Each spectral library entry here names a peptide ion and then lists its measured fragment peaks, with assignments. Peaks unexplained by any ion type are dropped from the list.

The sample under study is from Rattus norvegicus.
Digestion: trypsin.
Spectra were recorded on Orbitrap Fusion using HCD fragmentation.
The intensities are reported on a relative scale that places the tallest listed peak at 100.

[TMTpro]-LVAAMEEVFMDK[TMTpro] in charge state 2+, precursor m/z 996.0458
120.0809	18 immonium F
259.0928	8 int(EE)
305.2146	59 tag ion
390.3039	33 a1
418.2989	98 b1
451.3202	100 y1
489.3726	8 a2
517.3672	75 b2
566.3474	28 y2
588.4047	37 b3
631.4468	9 a4
659.4418	44 b4
697.3876	25 y3
790.4820	19 b5
844.4558	35 y4
919.5239	17 b6
943.5238	15 y5
1048.5660	35 b7
1119.6338	6 a8
1147.6384	20 b8
1294.7062	15 b9
1540.7688	7 b11
Confidence in the match: confident, 99%